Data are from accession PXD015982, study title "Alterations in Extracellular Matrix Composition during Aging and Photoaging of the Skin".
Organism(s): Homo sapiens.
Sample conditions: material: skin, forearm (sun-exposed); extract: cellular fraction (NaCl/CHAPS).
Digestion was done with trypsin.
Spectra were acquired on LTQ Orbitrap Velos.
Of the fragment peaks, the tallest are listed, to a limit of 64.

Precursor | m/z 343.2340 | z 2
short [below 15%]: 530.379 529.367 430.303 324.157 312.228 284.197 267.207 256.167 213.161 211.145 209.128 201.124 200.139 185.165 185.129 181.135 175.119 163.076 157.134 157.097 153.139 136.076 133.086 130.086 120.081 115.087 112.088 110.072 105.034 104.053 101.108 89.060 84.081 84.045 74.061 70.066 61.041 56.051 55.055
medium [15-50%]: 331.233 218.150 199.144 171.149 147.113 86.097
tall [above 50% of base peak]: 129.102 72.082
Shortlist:
- GVVVLAK - 99%
Formula: C32H60N8O8 | Precursor mass error: +0.1 ppm | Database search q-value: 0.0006 | Observed mass: 684.453 Da | Order not fixed by the main ion series: G1-V2
Peak labels:
V immonium: 72.082
K-NH3 immonium: 84.081
L/I immonium: 86.097
K immonium: 101.108
a2: 129.102
y1-NH3: 130.086
y1: 147.113
b2: 157.097
LA-CO internal: 157.134
VV-CO internal: 171.149
LA internal: 185.129
VL-CO internal: 185.165
VV internal: 199.144
y2-H2O: 200.139
y2-NH3: 201.124
VL internal: 213.161
y2: 218.150
b3: 256.167
VLA internal: 284.197
VVL internal: 312.228
y3: 331.233
y4: 430.303
y5: 529.367